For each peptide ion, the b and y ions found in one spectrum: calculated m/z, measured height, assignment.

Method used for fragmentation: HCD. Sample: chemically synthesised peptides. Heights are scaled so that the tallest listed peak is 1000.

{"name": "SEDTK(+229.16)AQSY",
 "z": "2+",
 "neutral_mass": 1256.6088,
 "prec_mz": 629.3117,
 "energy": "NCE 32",
 "peaks": [[182.0812,500,"y1"],[217.0819,750,"b2"],[269.1132,690,"y2"],[332.1089,300,"b3"],[395.7108,180,"b5^2"],[397.1718,100,"y3"],[431.2294,200,"b6^2"],[433.1565,100,"b4"],[495.2587,110,"b7^2"],[790.4144,980,"b5"],[825.4668,270,"y5"],[861.4515,820,"b6"],[926.5145,290,"y6"],[989.5101,1000,"b7"],[1041.5414,620,"y7"]]}

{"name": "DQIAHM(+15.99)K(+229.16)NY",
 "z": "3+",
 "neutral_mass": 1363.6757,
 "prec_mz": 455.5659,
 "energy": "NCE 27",
 "peaks": [[182.0812,210,"y1"],[244.0928,690,"b2"],[469.2418,500,"y5^2"],[504.7603,640,"y6^2"],[561.3024,1000,"y7^2"],[653.3820,150,"y3"],[800.4174,190,"y4"]]}

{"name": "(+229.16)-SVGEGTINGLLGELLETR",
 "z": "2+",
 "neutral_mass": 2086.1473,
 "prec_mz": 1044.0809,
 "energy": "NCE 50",
 "peaks": [[175.1190,510,"y1"],[276.1666,550,"y2"],[317.2022,1000,"b1"],[405.2092,30,"y3"],[416.2707,310,"b2"],[473.2921,270,"b3"],[518.2933,40,"y4"],[602.3347,340,"b4"],[631.3774,140,"y5"],[659.3562,350,"b5"],[760.4039,490,"b6"],[817.4414,50,"y7"],[873.4879,130,"b7"],[930.5255,30,"y8"],[987.5308,130,"b8"],[1044.5522,190,"b9"],[1100.6310,30,"y10"],[1157.6364,40,"b10"],[1214.6740,20,"y11"],[1485.8271,20,"y14"]]}

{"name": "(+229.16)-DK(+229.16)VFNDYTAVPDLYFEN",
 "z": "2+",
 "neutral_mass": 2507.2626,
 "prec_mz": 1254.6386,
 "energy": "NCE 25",
 "peaks": [[262.1034,10,"y2"],[345.1971,70,"b1"],[409.1718,40,"y3"],[572.2351,40,"y4"],[685.3192,20,"y5"],[702.4550,10,"b2"],[721.3900,50,"b8^2"],[756.9086,310,"b9^2"],[801.5234,40,"b3"],[806.4427,1000,"b10^2"],[854.9692,20,"b11^2"],[897.3989,890,"y7"],[912.4826,270,"b12^2"],[948.5919,30,"b4"],[969.0247,240,"b13^2"],[996.4673,80,"y8"],[1050.5563,270,"b14^2"],[1062.6348,20,"b5"],[1067.5044,20,"y9"],[1124.0906,100,"b15^2"],[1168.5521,10,"y10"],[1177.6617,90,"b6"],[1188.6118,130,"b16^2"],[1331.6154,20,"y11"],[1340.7251,20,"b7"],[1441.7727,30,"b8"],[1512.8098,50,"b9"],[1611.8783,230,"b10"]]}

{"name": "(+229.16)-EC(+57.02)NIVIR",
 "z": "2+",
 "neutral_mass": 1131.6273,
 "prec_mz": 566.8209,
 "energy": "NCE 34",
 "peaks": [[175.1190,1000,"y1"],[288.2030,60,"y2"],[359.2128,130,"b1"],[387.2714,30,"y3"],[500.3555,30,"y4"],[519.2435,30,"b2"],[614.3984,20,"y5"],[633.2864,130,"b3"],[746.3704,170,"b4"],[774.4291,60,"y6"],[845.4388,200,"b5"],[958.5229,60,"b6"]]}

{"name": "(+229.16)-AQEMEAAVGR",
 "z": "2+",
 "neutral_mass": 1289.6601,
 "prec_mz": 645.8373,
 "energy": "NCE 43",
 "peaks": [[175.1190,820,"y1"],[232.1404,270,"y2"],[301.2073,640,"b1"],[331.2088,170,"y3"],[402.2459,170,"y4"],[429.2659,400,"b2"],[473.2831,750,"y5"],[558.3085,970,"b3"],[602.3256,150,"y6"],[689.3490,540,"b4"],[733.3661,390,"y7"],[818.3915,1000,"b5"],[862.4088,200,"y8"],[889.4287,800,"b6"],[960.4658,490,"b7"],[990.4673,220,"y9"],[1059.5342,60,"b8"]]}

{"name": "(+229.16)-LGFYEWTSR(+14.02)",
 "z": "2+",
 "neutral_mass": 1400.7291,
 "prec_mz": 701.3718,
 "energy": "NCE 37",
 "peaks": [[189.1346,610,"y1"],[276.1666,80,"y2"],[343.2543,710,"b1"],[377.2143,50,"y3"],[400.2757,190,"b2"],[547.3442,340,"b3"],[563.2936,400,"y4"],[710.4075,340,"b4"],[839.4501,1000,"b5"],[855.3995,200,"y6"],[1002.4680,130,"y7"],[1025.5294,250,"b6"],[1059.4894,770,"y8"],[1126.5770,170,"b7"],[1213.6091,120,"b8"]]}

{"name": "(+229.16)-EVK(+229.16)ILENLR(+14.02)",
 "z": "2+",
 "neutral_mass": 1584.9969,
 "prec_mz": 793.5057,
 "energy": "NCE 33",
 "peaks": [[189.1346,1000,"y1"],[302.2187,280,"y2"],[359.2128,440,"b1"],[416.2616,650,"y3"],[458.2812,240,"b2"],[464.8152,120,"b4^2"],[521.3572,170,"b5^2"],[545.3042,130,"y4"],[564.8687,110,"y7^2"],[585.8785,260,"b6^2"],[614.4030,680,"y8^2"],[642.9000,580,"b7^2"],[658.3882,170,"y5"],[699.4421,490,"b8^2"],[771.4723,240,"y6"],[815.5391,250,"b3"],[928.6232,170,"b4"],[1041.7073,110,"b5"],[1128.7302,170,"y7"],[1170.7499,280,"b6"],[1227.7986,170,"y8"],[1284.7927,230,"b7"],[1397.8768,240,"b8"]]}

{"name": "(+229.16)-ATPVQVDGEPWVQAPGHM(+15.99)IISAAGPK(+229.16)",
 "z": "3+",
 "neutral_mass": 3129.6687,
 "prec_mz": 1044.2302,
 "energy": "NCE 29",
 "peaks": [[301.2073,118,"b1"],[376.2757,88,"y1"],[402.2550,323,"b2"],[473.3285,235,"y2"],[530.3500,323,"y3"],[598.3762,147,"b4"],[601.3871,206,"y4"],[635.3630,59,"y10^2"],[672.4242,147,"y5"],[712.4001,323,"y12^2"],[726.4348,206,"b5"],[747.9186,118,"y13^2"],[759.4562,412,"y6"],[825.5032,147,"b6"],[872.5403,294,"y7"],[940.5301,353,"b7"],[985.6243,206,"y8"],[997.5516,59,"b8"],[1000.0154,59,"b17^2"],[1003.0482,88,"y17^2"],[1073.5331,59,"b18^2"],[1096.0802,29,"y19^2"],[1126.5941,1000,"b9"],[1130.0751,29,"b19^2"],[1132.6598,88,"y9"],[1186.6172,29,"b20^2"],[1409.7262,118,"b11"],[1423.7928,177,"y12"],[1494.8300,29,"y13"],[1508.7947,147,"b12"],[1636.8533,118,"b13"],[1707.8904,177,"b14"]]}